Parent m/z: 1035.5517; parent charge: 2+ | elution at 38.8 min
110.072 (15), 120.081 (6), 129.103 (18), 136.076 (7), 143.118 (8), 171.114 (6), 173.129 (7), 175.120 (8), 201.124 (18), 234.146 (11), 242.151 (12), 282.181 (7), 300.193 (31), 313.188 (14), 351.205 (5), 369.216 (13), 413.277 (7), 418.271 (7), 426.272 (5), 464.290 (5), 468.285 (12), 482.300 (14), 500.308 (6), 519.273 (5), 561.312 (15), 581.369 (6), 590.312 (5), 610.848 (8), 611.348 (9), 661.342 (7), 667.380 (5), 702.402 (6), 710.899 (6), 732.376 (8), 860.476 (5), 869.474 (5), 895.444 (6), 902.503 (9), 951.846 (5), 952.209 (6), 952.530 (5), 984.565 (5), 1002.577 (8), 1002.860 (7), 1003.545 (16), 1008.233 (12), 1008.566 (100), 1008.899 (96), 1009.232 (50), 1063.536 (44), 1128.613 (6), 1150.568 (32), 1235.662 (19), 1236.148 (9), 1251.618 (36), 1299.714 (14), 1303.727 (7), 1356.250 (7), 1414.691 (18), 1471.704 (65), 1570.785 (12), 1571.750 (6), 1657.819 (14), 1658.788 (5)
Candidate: SLVLSVGYTSPAYAAAASWR
Confidence in the match: 90%
PTMs: none
Precursor error: +14.8 ppm
Source protein: Conserved domain protein (DVU_1985, Q72AK7)
Taxon: Nitratidesulfovibrio vulgaris
Neutral mass: 2069.089 Da
Order taken from the database: S1-L2, P11-A12, A17-W19
Ion assignments: 175.120 [y1] | 519.273 [y4] | 590.312 [y5] | 661.342 [y6] | 732.376 [y7] | 895.444 [y8] | 1063.536 [y10] | 1150.568 [y11] | 1251.618 [y12] | 1414.691 [y13] | 1471.704 [y14] | 1570.785 [y15] | 1657.819 [y16] | 201.124 [b2] | 300.193 [b3] | 413.277 [b4] | 500.308 [b5] | 282.181 [b3-H2O] | 482.300 [b5-H2O] | 581.369 [b6-H2O] | 902.503 [b9-H2O] | 173.129 [a2] | 136.076 [Y immonium]

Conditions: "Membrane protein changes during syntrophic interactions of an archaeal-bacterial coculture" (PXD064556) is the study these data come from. Species listed for the study: Nitratidesulfovibrio vulgaris str. Hildenborough and Methanococcus maripaludis S2. The sample: material: whole cells; medium: CCMA medium, anaerobic, 37 °C; time: stationary phase. Proteins were subjected to digestion with trypsin. The spectra come from Orbitrap Exploris 480, and fragmentation was by HCD.